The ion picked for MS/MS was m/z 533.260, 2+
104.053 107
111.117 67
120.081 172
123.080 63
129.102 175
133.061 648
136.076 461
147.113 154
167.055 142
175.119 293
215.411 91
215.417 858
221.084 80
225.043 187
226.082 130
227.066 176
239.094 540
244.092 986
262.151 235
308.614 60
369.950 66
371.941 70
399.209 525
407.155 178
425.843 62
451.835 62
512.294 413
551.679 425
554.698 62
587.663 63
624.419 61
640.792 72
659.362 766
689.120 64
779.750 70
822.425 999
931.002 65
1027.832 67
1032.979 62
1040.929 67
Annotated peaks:
m/z 175.12: y1 +R
m/z 262.15: y2 +S
m/z 399.21: y3 +H
m/z 512.29: y4 +I
m/z 659.36: y5 +F
m/z 822.43: y6 +Y
m/z 244.09: b2 +DQ
m/z 407.16: b3 +Y
m/z 226.08: b2-H2O
m/z 227.07: b2-NH3
m/z 120.08: Imm-F
m/z 136.08: Imm-Y
Peptide matches: {"DQYFIHSR": "near certain"}
Modifications: none; Chemical formula: C48H68N14O14; Theoretical neutral mass: 1064.5039 Da; Share of listed intensity explained: 54%; Source protein: Bacterial ferritin (bfrA, P24602); Species: Synechocystis sp.; Measured neutral mass: 1064.505 Da

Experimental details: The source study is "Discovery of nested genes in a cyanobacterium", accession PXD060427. This sample is of Synechocystis sp. PCC 6803 origin. The study combined ribosome profiling and deep proteomics to identify nested genes in the cyanobacterium Synechocystis sp. PCC 6803. FLAG-tagged proteins, including nested-gene products and their host-gene products, with sfGFP-FLAG as control, were expressed from a rhamnose-inducible plasmid and subjected to anti-FLAG co-immunoprecipitation in triplicate. Conditions of this sample: strain: PCC 6803 wild type; material: cells; genotype: wild type carrying rhamnose-inducible FLAG-tagged protein plasmid; medium: CD medium, high-density cultivation; time: 24 h after rhamnose induction; extract: anti-FLAG co-immunoprecipitation eluate. The peptides result from digestion with trypsin. Spectra were acquired on Q Exactive HF. Processing: isotope clusters collapsed and converted to charge 1; other peaks left as measured.